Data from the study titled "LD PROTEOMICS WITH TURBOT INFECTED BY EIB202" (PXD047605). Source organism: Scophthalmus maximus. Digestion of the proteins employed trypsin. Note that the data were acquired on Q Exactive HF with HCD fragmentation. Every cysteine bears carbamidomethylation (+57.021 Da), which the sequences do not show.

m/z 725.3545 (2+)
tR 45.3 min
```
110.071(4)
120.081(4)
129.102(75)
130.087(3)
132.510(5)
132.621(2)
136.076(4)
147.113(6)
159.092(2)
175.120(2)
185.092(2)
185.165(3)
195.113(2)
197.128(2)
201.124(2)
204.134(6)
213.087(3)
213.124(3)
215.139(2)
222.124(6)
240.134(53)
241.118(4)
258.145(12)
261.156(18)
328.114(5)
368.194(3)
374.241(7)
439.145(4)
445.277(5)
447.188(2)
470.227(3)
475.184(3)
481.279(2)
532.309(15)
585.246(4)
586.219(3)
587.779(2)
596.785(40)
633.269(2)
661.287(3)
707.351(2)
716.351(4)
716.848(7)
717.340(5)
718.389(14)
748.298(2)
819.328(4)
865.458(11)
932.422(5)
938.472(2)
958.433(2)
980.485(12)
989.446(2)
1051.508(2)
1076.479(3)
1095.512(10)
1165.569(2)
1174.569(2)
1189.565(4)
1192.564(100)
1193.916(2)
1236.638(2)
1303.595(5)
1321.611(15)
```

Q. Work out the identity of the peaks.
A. 120.081 immonium F | 129.102 y1-H2O | 130.087 y1-NH3 | 147.113 y1 | 159.092 immonium W | 185.092 int PD-CO | 204.134 y2 | 213.087 int PD | 240.134 b2-H2O | 241.118 b2-NH3 | 258.145 b2 | 261.156 y3 | 328.114 int PDD | 374.241 y4 | 445.277 y5 | 470.227 b4 | 475.184 int PDDF | 532.309 y6 | 587.779 y11-H2O++ | 596.785 y11++ | 716.351 parent-H2O++ | 716.848 parent-NH3++ | 718.389 y7 | 748.298 int PDDFWS | 865.458 y8 | 980.485 y9 | 1076.479 b9 | 1095.512 y10 | 1192.564 y11 | 1303.595 b12 | 1321.611 y12

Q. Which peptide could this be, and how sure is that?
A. KEPDDFWSALGGK
Assignment confidence: 99%

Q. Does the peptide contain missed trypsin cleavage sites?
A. Yes; the enzyme missed 1, after K1.

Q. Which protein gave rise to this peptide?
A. PHD-type domain-containing protein (F2P81_000784, A0A6A4TXC0), residues 2459 to 2471; number of other genes with the same peptide: 1.

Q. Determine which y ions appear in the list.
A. y1, y2, y3, y4, y5, y6, y7, y8, y9, y10, y11 and y12.

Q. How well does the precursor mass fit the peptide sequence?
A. The m/z should be 725.3541 in theory, so the error is +0.6 ppm.